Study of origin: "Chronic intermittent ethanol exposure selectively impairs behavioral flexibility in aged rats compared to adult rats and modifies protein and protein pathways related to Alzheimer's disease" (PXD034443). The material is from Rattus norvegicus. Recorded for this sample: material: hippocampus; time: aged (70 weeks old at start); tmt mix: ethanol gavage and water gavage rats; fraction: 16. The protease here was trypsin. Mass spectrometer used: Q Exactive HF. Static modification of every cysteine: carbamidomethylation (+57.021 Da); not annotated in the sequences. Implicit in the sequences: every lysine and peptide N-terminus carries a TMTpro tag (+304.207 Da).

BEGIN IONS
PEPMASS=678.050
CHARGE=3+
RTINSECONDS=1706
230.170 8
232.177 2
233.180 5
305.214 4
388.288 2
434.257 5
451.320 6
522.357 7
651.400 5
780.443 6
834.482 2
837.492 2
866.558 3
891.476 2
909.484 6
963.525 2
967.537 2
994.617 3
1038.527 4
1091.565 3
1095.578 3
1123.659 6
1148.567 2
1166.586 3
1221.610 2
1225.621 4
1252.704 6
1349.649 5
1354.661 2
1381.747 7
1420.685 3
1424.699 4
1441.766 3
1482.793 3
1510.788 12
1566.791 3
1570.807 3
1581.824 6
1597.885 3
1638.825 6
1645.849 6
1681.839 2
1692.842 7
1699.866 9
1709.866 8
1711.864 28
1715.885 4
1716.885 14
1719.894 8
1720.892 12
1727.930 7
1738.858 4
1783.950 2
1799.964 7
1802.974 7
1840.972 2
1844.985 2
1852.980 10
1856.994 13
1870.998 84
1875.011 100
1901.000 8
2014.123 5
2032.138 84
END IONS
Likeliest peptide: EKQEEEEAK
Est. probability: 0.90
Modified residues: only the fixed ones
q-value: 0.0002
Observed mass: 2031.128 Da
Order taken from the database: none
Matched peaks: 2032.14 (p); 1510.79 (b7); 1381.75 (b6); 522.36 (y2); 451.32 (y1); 1123.66 (b4); 1252.70 (b5); 780.44 (y4); 909.48 (y5); 1581.82 (b8); 651.40 (y3); 434.26 (b1); 305.21 (cleaved tag); 1038.53 (y6); 994.62 (b3); 1166.59 (y7); 866.56 (b2); 1482.79 (a7); 1148.57 (y7-H2O); 891.48 (y5-H2O)